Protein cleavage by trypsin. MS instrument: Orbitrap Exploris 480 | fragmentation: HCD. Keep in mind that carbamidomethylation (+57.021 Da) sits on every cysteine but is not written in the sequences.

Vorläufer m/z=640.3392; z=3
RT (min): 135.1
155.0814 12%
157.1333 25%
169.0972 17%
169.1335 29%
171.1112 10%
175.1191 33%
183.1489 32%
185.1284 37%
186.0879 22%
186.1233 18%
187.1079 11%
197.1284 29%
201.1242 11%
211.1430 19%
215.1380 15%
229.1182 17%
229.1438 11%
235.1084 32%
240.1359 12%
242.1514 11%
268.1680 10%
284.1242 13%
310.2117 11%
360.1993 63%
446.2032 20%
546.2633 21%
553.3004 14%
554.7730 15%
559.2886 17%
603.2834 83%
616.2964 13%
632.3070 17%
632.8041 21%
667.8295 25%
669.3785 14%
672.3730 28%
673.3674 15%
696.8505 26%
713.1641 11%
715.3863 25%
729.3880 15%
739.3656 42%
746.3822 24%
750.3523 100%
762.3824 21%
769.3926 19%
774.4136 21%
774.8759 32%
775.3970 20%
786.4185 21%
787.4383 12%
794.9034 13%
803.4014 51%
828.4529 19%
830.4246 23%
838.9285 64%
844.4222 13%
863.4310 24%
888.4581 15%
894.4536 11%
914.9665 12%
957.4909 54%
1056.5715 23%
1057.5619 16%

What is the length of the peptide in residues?
Peptide length = 18 residues.

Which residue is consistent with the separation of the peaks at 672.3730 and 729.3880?
The two peaks differ by 57.0150; this matches glycine (G), residue mass 57.0215.

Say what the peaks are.
y1 at 175.1191; a2 at 183.1489; b2 at 211.1430; b3 at 268.1680; y3 at 360.1993; internal-PGYQ at 446.2032; y5 at 546.2633; b5 at 559.2886; y6 at 603.2834; b6 at 672.3730; b7 at 729.3880; y7 at 750.3523; b8 at 828.4529; y8 at 863.4310; y17-H2O++ at 894.4536; b9 at 957.4909; b10 at 1056.5715

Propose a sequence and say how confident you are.
1) LPGYQLGVEVIFGADGQR (0.99)

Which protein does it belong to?
4-hydroxy-tetrahydrodipicolinate reductase (Rmet_3210, Q1LIE4), residues 210 to 227.

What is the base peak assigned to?
m/z 750.3523: y7, the last 7 residues (FGADGQR), charge 1+.

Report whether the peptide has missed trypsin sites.
No.

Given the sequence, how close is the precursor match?
The calculated m/z equals 640.3389; accordingly, the error equals +0.5 ppm.